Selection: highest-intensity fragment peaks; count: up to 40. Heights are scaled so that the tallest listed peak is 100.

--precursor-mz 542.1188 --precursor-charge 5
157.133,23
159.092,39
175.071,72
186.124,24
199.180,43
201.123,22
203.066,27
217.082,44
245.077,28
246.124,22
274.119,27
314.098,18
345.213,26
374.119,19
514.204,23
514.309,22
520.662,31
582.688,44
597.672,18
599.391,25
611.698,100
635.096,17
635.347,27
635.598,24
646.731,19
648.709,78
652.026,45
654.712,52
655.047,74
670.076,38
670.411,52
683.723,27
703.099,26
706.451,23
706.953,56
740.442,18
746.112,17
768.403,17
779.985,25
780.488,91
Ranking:
  ILDEEVASLHLEKLGVKLTKLTEK	60%
Precursor neutral mass: 2705.558 Da
Peak annotations: 199.180 (a2), 670.076 (y18^3+), 670.411 (y18^3+ isotope), 703.099 (y19^3+), 746.112 (y20^3+)

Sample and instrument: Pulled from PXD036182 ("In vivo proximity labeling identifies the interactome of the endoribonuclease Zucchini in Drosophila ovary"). Species: Drosophila melanogaster. Sample details: material: ovary; genotype: transgenic Zucchini-TurboID; treatment: bait: Zucchini-TurboID; extract: streptavidin-enriched biotinylated peptides. Digestion enzyme: trypsin. Acquisition: HCD on Orbitrap Eclipse.